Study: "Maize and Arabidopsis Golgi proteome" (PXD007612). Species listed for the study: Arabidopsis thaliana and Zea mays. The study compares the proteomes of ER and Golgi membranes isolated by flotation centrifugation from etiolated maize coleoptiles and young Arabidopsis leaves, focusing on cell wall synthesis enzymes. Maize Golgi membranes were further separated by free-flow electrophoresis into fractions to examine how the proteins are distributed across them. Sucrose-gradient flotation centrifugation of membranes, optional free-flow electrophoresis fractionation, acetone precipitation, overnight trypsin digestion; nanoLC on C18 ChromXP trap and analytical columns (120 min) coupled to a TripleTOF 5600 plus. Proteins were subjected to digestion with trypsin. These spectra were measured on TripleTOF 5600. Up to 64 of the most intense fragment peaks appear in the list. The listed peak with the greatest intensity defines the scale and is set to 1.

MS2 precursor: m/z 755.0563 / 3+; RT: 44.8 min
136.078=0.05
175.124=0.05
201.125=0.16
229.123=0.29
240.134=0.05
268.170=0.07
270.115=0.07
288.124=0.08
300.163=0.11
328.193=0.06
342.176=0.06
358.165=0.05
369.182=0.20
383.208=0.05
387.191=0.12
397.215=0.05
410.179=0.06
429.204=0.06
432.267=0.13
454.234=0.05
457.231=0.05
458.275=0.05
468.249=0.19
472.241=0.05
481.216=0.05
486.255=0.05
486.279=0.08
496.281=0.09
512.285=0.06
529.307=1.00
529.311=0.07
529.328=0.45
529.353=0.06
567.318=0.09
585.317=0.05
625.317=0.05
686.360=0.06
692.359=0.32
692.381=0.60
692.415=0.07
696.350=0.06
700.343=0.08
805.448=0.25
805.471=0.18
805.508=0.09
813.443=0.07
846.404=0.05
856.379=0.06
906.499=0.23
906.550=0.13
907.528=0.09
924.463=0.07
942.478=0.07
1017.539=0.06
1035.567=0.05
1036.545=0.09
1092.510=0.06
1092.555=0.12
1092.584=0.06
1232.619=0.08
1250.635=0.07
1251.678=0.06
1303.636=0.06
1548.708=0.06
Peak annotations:
y1 +R 175.124
y4 +GIS 432.267
y5 +P 529.311
y6 +Y 692.381
y7 +L 805.448
y8 +T 906.499
y9 +E 1035.567
y10 +G 1092.555
y12 +GT 1250.635
b2 +VE 229.123
b3 +A 300.163
b4 +S 387.191
b5 +V 486.255
b6 +V 585.317
b7 +D 700.343
b8 +L 813.443
b9 +E 942.478
y5-NH3 512.285
y9-H2O 1017.539
y12-H2O 1232.619
y13-H2O 1303.636
b4-H2O 369.182
b5-H2O 468.249
b6-H2O 567.318
b9-H2O 924.463
a2 201.125
int(PGI) 268.170
int(EAS) 288.124
int(VDL) 328.193
int(DLE) 358.165
int(DLEA) 429.204
int(VDLE) 457.231
immonium Y 136.078
Putative peptide: VEASVVDLEAGTGETLYPGISR, confident
Elemental formula: C98H159N25O36 | Monoisotopic mass: 2262.1380 Da | Error: +4.0 ppm | Intensity explained: 51% | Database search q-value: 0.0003 | Residues the ladder does not order: V1-E2, G11-T12, G19-S21